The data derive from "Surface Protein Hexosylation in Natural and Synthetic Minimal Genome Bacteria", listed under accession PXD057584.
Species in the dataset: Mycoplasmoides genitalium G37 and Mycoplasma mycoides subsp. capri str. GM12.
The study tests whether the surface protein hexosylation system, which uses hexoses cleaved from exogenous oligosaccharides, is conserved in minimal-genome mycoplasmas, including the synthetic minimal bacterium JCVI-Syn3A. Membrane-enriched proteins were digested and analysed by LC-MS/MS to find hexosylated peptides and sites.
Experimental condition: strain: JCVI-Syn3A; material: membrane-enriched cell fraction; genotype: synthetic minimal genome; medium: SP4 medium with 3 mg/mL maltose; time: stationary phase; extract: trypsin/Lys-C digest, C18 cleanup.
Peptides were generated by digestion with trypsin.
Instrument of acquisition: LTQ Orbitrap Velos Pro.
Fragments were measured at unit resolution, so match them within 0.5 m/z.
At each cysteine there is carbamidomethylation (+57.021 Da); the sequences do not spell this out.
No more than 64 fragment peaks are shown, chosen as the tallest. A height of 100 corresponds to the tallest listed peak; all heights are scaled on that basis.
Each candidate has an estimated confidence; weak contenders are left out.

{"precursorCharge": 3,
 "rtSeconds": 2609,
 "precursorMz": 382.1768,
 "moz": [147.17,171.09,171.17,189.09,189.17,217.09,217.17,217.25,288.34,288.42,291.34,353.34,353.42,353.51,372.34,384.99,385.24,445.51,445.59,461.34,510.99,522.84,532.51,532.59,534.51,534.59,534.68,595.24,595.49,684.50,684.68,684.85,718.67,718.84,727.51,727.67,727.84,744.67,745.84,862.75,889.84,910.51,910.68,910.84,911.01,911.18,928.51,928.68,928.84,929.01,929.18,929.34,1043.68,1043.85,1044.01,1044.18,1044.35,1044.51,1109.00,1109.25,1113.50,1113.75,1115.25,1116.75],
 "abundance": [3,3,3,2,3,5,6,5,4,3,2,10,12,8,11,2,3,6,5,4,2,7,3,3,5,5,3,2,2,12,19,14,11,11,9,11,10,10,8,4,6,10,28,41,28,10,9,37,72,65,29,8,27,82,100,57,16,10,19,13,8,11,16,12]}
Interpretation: not identified
Measured neutral mass: 1143.509 Da